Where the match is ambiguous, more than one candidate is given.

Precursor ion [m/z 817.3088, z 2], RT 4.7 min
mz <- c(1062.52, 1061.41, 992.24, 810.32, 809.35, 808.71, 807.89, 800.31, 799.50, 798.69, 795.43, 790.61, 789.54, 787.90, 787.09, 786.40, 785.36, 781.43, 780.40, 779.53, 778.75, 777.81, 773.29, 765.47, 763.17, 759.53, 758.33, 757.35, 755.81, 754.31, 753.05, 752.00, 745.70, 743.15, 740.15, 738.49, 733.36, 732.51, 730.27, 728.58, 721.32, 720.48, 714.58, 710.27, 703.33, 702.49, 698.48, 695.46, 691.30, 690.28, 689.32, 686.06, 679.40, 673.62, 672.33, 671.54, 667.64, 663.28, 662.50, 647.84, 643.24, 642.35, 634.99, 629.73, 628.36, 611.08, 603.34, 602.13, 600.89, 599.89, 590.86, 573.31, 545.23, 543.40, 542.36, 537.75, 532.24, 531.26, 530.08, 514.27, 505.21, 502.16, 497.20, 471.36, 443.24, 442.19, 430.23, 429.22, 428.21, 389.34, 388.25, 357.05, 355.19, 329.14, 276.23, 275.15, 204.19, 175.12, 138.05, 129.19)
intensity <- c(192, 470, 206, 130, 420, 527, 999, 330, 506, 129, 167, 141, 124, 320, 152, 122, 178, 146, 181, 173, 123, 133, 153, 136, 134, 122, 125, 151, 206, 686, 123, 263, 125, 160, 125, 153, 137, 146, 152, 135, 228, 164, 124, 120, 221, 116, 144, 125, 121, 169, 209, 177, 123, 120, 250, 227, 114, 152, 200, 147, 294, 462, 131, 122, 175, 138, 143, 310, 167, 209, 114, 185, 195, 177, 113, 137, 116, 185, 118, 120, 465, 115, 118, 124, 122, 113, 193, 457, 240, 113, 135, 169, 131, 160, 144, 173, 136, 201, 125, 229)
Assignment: MC(cam)SGHGSC(cam)DHGIC(cam)R
Chance of being right: 99%
Modifications: carbamidomethylation on C2, carbamidomethylation on C8 and carbamidomethylation on C13
Backbone bonds with an ion: 7 of 13
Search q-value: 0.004
Organism: Homo sapiens
Termini: one end was not made by the enzyme
Residues the ladder does not order: M1-S3, G6-C8, G11-C13
Identified fragments:
y(1): 175.12
y(4): 505.21
a(5): 545.23
b(5): 573.31
y(10) 2+: 599.89
y(11) 2+: 628.36
y(5): 642.35
y(6): 757.35
p-H2O 2+: 807.89
b(9): 992.24
y(9): 1061.41
y(9) isotope: 1062.52

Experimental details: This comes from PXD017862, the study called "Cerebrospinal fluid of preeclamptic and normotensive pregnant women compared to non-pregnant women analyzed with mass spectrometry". The sample was taken from Homo sapiens. CSF (1 mL) taken before anesthetic administration, centrifuged within one hour, stored at -80 °C; label-free LC-MS/MS on an Orbitrap Fusion Lumos. Sample conditions: material: cerebrospinal fluid; clinical group: non-pregnant. The proteins were cleaved with trypsin. The instrument in this experiment was Orbitrap Fusion Lumos; ions were fragmented by HCD. The fragment scans are low resolution (about ±0.5 m/z).